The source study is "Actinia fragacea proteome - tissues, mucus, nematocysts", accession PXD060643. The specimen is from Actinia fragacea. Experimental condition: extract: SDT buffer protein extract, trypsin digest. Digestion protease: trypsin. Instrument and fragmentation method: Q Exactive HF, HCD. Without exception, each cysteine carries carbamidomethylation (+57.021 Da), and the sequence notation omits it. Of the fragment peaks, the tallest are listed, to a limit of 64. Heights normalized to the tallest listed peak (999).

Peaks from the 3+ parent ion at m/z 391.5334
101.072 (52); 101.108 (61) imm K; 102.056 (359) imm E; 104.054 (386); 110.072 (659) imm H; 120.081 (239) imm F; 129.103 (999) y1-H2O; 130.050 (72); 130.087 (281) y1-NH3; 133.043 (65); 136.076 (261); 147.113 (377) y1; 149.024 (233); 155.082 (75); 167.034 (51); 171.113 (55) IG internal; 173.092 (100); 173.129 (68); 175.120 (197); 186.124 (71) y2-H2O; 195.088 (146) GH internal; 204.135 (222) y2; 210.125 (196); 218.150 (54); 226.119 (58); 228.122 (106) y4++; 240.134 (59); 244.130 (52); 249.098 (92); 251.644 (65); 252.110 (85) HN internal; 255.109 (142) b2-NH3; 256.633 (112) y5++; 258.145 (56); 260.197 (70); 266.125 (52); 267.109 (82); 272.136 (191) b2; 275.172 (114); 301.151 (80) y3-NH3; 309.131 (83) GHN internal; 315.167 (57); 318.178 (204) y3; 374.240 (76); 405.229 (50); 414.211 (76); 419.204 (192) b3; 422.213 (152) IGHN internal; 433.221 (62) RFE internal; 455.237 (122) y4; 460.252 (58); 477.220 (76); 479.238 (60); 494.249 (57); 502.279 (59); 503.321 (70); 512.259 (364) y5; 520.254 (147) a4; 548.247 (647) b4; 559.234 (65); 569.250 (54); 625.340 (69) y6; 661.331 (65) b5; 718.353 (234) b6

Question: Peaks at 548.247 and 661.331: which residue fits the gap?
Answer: The difference is 113.084, which corresponds to leucine or isoleucine (L/I), residue mass 113.084.

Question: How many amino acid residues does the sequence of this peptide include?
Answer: 10 residues long.

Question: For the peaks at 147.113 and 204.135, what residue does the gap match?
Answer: Peak-to-peak difference 57.022; matches glycine (G), residue mass 57.021.

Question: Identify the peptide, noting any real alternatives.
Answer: DRFEIGHNGK - 0.99